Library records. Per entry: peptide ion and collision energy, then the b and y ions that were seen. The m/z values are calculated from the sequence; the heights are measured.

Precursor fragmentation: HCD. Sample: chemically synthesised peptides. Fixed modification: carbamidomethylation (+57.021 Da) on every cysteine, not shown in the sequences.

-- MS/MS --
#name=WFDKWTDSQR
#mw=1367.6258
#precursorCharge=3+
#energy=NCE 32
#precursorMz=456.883
       m/z intensidad asignación
    175.12         18         y1
    195.61          2       y3++
    303.18          8         y2
    303.65          1       y5++
    334.15          2         b2
    390.21         84         y3
    396.69          2       y6++
    449.18          1         b3
    460.73         26       y7++
    505.24         65         y4
    518.25         17       y8++
    577.28         11         b4
    591.78         28       y9++
    606.28        100         y5
    792.36         71         y6
    920.46          6         y7
   1035.49          3         y8

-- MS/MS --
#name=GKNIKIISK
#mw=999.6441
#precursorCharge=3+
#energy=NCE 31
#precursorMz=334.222
       m/z intensidad asignación
    147.11         31         y1
    186.12         58         b2
    230.66          4       y4++
    234.14        100         y2
    294.71          3       y5++
    300.17         38         b3
    327.72          6       b6++
    347.23         52         y3
    408.27          8       y7++
    413.25         22         b4
    460.31         31         y4
    541.35          9         b5
    588.41         19         y5
    654.43          8         b6
    701.49          4         y6

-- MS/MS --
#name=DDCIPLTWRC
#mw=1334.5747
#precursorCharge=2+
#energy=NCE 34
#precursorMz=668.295
       m/z intensidad asignación
    179.05          6         y1
    231.06          7         b2
    335.15          3         y2
    391.09         42         b3
    416.71          4       y6++
    521.23          5         y3
    622.28          8         y4
    735.36          4         y5
    832.41        100         y6
    945.50          4         y7

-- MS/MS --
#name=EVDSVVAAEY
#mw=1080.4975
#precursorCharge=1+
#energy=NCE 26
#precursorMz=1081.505
       m/z intensidad asignación
    182.08          3         y1
    229.12         12         b2
    311.12          9         y2
    382.16          7         y3
    453.20          5         y4
    530.25         84         b5
    552.27         23         y5
    629.31         50         b6
    651.33          3         y6
    700.35         48         b7
    771.39        100         b8
    900.43         84         b9

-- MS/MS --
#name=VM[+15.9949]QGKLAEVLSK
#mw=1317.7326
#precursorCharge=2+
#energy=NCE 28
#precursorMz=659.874
       m/z intensidad asignación
    147.11         28         y1
    234.14         85         y2
    247.11         52         b2
    347.23         39         y3
    375.17         15         b3
    432.19          9         b4
    437.23          9       b8++
    446.30         30         y4
    486.76         15       b9++
    536.82         39      y10++
    543.30          7      b10++
    560.29          7         b5
    575.34         13         y5
    586.82         11      b11++
    610.34        100      y11++
    646.38         30         y6
    673.37         11         b6
    744.41         11         b7
    759.46         37         y7
    873.45         22         b8
    887.56         13         y8
    944.58         52         y9
    972.52         33         b9
   1072.64         65        y10
   1085.60         33        b10
   1172.63         15        b11

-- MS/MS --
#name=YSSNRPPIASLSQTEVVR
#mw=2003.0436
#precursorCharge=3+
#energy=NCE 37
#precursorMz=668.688
       m/z intensidad asignación
    175.12         32         y1
    251.10         14         b2
    274.19          7         y2
    304.64          3       b5++
    353.17         19       b6++
    373.26         16         y3
    401.70         10       b7++
    493.76          6       b9++
    502.30         17         y4
    537.27          2      b10++
    603.35         50         y5
    608.28         17         b5
    698.89          8      y13++
    731.40         28         y6
    776.94          2      y14++
    818.44        100         y7
    833.97          3      y15++
    877.48         47      y16++
    915.47         12         b8
    921.00         44      y17++
    931.52         16         y8
    986.51         15         b9
   1018.55         24         y9
   1073.54         22        b10
   1089.59         24        y10
   1186.62          3        b11
   1299.73          2        y12
   1396.78         10        y13

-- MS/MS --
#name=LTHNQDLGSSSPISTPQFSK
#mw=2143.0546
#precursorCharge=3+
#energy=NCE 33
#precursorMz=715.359
       m/z intensidad asignación
    147.11          8         y1
    215.14          4         b2
    234.14         10         y2
    303.67          2       y5++
    352.20          7         b3
    355.17          7       b6++
    381.21         24         y3
    397.71          7       y7++
    411.71          5       b7++
    440.22          6       b8++
    466.24          6         b4
    483.74          4       b9++
    502.77         33       y9++
    546.29          2      y10++
    570.77          2      b11++
    594.30          9         b5
    606.32         91         y5
    707.37         23         y6
    709.33         32         b6
    794.40        100         y7
    822.41         24         b7
    879.43         22         b8
    907.49         27         y8
    966.46         16         b9
   1004.54         75         y9
   1053.50          6        b10
   1091.57          6        y10
   1140.53         13        b11
   1178.61          3        y11

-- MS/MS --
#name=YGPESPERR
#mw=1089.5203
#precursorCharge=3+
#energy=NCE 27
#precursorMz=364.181
       m/z intensidad asignación
    166.11          2       y2++
    175.12          6         y1
    221.09          7         b2
    279.16          3       y4++
    322.68         23       y5++
    331.22          6         y2
    387.20         15       y6++
    435.73         49       y7++
    464.24        100       y8++
    557.32          2         y4
    644.35          2         y5
    773.39          1         y6

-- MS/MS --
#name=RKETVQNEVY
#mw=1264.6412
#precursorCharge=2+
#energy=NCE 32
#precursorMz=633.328
       m/z intensidad asignación
    182.08         27         y1
    281.15         15         y2
    428.74         13       b7++
    493.26        100       b8++
    542.79         39       b9++
    614.36         20         b5
    742.42         43         b6
    856.46         20         b7
    985.51         72         b8
   1084.57         14         b9

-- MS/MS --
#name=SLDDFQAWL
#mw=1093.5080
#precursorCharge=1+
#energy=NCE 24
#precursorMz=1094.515
       m/z intensidad asignación
    201.12          1         b2
    316.15          2         b3
    318.18          4         y2
    389.22          2         y3
    431.18          5         b4
    517.28         15         y4
    578.25         13         b5
    664.35          3         y5
    706.30         31         b6
    777.34        100         b7
    963.42         64         b8